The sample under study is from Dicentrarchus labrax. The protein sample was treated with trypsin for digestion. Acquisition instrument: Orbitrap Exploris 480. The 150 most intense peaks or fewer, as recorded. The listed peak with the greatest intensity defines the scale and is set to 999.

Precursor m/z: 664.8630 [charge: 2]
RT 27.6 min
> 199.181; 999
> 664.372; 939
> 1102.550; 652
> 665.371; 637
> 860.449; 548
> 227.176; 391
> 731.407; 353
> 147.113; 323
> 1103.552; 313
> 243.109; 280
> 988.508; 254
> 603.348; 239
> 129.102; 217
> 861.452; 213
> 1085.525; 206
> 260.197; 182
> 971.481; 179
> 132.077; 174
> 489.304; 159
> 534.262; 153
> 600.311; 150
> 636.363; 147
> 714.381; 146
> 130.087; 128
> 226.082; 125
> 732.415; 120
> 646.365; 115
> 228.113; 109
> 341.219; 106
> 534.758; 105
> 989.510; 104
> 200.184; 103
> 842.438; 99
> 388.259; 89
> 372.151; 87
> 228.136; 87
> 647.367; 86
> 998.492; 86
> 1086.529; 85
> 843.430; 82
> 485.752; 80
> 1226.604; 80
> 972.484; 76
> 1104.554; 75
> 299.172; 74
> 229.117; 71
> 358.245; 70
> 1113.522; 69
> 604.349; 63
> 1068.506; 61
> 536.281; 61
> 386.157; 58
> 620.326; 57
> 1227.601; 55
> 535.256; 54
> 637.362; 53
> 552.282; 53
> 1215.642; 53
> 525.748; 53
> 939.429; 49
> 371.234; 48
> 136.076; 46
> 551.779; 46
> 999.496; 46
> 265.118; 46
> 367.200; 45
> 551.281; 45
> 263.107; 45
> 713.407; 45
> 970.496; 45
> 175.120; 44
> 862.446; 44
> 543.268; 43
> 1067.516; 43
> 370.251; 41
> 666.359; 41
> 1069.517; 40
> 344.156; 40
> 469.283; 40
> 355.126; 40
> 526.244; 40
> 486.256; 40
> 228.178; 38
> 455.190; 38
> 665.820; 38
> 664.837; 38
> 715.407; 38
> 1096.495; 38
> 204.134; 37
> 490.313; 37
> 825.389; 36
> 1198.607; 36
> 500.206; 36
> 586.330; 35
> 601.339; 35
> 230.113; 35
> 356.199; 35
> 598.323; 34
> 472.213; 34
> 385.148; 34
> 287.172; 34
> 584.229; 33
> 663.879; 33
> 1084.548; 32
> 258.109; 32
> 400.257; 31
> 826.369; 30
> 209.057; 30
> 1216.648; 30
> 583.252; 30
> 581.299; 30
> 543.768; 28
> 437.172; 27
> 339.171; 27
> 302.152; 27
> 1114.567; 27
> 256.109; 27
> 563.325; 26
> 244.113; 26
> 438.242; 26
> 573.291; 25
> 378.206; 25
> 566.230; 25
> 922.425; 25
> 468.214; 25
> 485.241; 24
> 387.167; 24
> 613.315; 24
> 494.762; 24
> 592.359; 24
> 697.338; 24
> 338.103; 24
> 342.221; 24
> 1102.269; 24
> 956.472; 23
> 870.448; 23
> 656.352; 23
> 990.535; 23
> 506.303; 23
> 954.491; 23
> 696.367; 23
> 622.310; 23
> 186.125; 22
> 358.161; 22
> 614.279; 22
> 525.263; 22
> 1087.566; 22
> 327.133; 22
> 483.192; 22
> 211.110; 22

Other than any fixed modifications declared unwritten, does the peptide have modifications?
No reportable modification.

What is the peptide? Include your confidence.
1) LLNQEQNTQIK | near certain

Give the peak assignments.
129.102 [y1-H2O], 130.087 [y1-NH3], 147.113 [y1], 199.181 [a2], 200.184 [a2 isotope], 227.176 [b2], 228.136 [internal LN], 228.178 [b2 isotope], 230.113 [internal TQ], 243.109 [internal NQ], 244.113 [internal NQ isotope], 258.109 [internal QE], 260.197 [y2], 341.219 [b3], 342.221 [b3 isotope], 344.156 [internal QNT], 371.234 [y3-NH3], 372.151 [internal NQE], 388.259 [y3], 469.283 [b4], 472.213 [internal QNTQ], 485.752 [y8-H2O 2+], 486.256 [y8-H2O 2+ isotope], 489.304 [y4], 494.762 [y8 2+], 543.268 [y9-NH3 2+], 543.768 [y9-NH3 2+ isotope], 551.779 [y9 2+], 552.282 [y9 2+ isotope], 581.299 [b5-NH3], 598.323 [b5], 603.348 [y5], 604.349 [y5 isotope], 656.352 [precursor-NH3 2+], 714.381 [y6-NH3], 731.407 [y6], 732.415 [y6 isotope], 842.438 [y7-H2O], 843.430 [y7-NH3], 860.449 [y7], 861.452 [y7 isotope], 970.496 [y8-H2O], 971.481 [y8-NH3], 972.484 [y8-NH3 isotope], 988.508 [y8], 989.510 [y8 isotope], 1084.548 [y9-H2O], 1085.525 [y9-NH3], 1086.529 [y9-NH3 isotope], 1102.550 [y9], 1103.552 [y9 isotope], 1104.554 [y9 2nd isotope], 1198.607 [y10-NH3], 1215.642 [y10], 1216.648 [y10 isotope]

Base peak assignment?
The signal at m/z 199.181 is annotated a2: the first 2 residues (LL), charge 1+, minus CO.

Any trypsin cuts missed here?
Zero missed sites.

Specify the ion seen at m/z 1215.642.
The peak at m/z 1215.642 is y10: the last 10 residues (LNQEQNTQIK), charge 1+.